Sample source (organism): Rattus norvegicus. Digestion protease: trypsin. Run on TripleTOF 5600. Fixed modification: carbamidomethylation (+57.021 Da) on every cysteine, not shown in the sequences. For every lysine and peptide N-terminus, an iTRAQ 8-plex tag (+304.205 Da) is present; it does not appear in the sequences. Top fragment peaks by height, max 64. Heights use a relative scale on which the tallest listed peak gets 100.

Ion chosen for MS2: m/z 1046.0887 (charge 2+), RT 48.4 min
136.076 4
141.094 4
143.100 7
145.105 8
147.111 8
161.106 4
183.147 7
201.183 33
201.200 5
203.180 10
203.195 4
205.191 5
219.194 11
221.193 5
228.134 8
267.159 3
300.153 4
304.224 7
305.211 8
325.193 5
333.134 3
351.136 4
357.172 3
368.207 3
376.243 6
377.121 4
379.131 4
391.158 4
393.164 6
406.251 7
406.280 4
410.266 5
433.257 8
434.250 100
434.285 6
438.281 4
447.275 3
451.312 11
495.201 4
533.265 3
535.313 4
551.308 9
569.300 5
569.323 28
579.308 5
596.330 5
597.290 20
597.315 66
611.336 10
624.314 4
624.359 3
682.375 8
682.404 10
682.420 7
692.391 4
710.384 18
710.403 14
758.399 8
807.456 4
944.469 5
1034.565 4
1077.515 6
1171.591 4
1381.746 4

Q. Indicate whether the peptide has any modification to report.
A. No, there is none to report.

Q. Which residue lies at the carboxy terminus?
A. Residue: lysine (K).

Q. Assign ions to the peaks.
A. Imm-Y at 136.076 | internal LAD at 300.153 | whole tag at 305.211 | internal GLAD at 357.172 | a1 at 406.251 | b1 at 434.250 | y1-NH3 at 434.285 | y1 at 451.312 | a2 at 569.323 | b2-H2O at 579.308 | b2 at 597.315 | y2 at 611.336 | y10-H2O^2 at 682.375 | a3 at 682.404 | b3-H2O at 692.391 | b3 at 710.403 | y3 at 758.399 | b4 at 807.456 | y5 at 944.469 | b7 at 1034.565 | y8 at 1171.591 | y10 at 1381.746

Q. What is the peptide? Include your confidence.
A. EYLPIGGLADFCK
Certainty: 99%
Runners-up: none found